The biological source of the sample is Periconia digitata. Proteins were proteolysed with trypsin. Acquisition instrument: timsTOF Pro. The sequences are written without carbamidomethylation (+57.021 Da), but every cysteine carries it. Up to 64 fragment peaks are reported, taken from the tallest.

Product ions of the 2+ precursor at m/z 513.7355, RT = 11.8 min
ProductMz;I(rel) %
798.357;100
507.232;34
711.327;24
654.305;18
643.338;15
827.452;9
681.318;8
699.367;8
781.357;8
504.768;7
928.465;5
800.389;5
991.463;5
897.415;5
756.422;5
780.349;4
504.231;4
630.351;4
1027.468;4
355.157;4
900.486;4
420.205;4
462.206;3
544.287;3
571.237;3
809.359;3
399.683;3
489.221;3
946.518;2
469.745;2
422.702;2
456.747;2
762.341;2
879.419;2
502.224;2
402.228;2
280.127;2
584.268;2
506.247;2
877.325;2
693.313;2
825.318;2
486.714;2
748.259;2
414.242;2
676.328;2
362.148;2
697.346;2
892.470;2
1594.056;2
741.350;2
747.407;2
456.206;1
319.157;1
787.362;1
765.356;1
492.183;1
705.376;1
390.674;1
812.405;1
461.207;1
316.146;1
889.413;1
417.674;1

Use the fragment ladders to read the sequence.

The precursor has m/z 513.7355 and charge 2+, which gives a neutral mass of 1025.456 Da.

Starting from water plus a proton (19.018), the y series reads from the C-terminus:
y? 319.157: +300.139 = possibly H + Y, or N + W (order not shown)
y? 420.205: +101.048 = T
y? 507.232: +87.027 = S
y? 654.305: +147.073 = F
y? 711.327: +57.022 = G
y? 798.357: +87.030 = S
y? 897.415: +99.058 = V
From the final y ion to the whole peptide (MH+): 129.05 = E

So far the sequence reads EVSGFST[300.139], with masses in place of the unread parts.

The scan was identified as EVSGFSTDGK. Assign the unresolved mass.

300.139 Da is DGK, whose residues add up to 300.143.
Whole peptide: calculated 1025.467 Da, measured 1025.456.

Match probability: 99%
Interpreted peaks: b3+ = 316.146, y3+ = 319.157, b4-H2O+ = 355.157, y8-H2O++ = 390.674, y8++ = 399.683, y4+ = 420.205, y5-H2O+ = 489.221, b5-H2O+ = 502.224, y5+ = 507.232, y6+ = 654.305, y7-H2O+ = 693.313, y7+ = 711.327, y8-H2O+ = 780.349, y8+ = 798.357, y9-H2O+ = 879.419, y9+ = 897.415